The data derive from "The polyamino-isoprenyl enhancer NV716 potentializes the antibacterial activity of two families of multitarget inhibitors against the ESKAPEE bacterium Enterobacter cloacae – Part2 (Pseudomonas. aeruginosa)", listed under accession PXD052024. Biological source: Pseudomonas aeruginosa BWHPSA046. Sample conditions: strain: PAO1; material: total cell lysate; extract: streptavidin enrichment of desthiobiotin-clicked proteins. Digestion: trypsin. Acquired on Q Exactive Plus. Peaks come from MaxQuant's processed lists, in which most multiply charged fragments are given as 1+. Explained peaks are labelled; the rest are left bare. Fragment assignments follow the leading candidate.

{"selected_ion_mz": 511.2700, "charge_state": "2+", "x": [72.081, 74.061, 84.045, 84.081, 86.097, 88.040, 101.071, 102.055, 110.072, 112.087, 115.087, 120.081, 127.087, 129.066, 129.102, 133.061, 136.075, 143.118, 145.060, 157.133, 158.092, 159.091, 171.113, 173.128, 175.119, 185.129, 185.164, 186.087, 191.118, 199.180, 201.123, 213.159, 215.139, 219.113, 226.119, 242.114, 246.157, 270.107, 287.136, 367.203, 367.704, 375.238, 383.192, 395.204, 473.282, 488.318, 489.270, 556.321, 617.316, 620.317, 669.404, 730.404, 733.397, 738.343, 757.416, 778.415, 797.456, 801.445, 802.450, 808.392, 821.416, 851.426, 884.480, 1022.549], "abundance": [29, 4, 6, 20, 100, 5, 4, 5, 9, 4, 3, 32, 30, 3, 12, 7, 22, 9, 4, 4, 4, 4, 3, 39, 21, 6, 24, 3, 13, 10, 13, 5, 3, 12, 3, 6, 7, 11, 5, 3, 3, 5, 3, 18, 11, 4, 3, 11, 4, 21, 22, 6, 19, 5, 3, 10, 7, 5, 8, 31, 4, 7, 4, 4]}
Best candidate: none found